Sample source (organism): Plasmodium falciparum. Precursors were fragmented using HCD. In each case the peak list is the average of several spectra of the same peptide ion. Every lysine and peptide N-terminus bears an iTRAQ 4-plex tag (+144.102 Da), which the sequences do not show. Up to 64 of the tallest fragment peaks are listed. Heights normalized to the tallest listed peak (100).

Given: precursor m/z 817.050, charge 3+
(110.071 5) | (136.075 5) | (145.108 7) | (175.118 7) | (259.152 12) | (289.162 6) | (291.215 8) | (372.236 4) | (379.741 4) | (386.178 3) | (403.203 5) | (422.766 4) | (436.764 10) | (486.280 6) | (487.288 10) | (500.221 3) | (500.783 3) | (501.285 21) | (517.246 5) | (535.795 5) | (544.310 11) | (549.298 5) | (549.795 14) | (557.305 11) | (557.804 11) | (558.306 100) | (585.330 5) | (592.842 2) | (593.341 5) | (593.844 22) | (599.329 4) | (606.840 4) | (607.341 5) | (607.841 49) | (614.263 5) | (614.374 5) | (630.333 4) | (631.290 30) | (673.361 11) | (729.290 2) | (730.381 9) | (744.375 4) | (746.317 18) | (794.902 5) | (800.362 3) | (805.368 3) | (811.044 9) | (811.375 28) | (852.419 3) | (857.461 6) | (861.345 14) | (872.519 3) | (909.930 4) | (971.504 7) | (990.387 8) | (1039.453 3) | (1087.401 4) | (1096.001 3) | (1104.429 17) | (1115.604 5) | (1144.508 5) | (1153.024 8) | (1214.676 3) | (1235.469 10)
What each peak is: {"b7(2+)": 558.306, "b8(2+)": 607.841, "y5": 631.290, "precursor-17(3+)": 811.375, "b6(2+)": 501.285, "y6": 746.317, "y9": 1104.429, "b7-17(2+)": 549.795, "y7": 861.345, "b1": 259.152, "b9(2+)": 673.361, "b5(2+)": 436.764, "y10": 1235.469, "precursor-18(3+)": 811.044, "b10(2+)": 730.381, "y8": 990.387, "cleaved tag": 145.108, "y1": 175.118, "y2": 289.162, "b3": 486.280, "y5-17": 614.263, "b11(2+)": 794.902, "y4": 517.246, "int(INKN)": 614.374, "b7": 1115.604, "b7-18(2+)": 549.298, "y3": 403.203, "b8-17(2+)": 599.329, "b4(2+)": 379.741, "b2": 372.236, "int(NKNE)": 630.333, "y9-17": 1087.401, "b13(2+)": 909.930, "b5": 872.519, "y17(2+)": 1096.001, "b12(2+)": 852.419, "y16(2+)": 1039.453, "y3-17": 386.178, "y4-17": 500.221, "b8": 1214.676, "y6-17": 729.290}
Best match: NINKNENVMNEDDNNNNR (99%)
Molecular formula: C90[13C]6H157N33[15N]2O38S; Intensity explained: 76%; Stretches of unproven order: none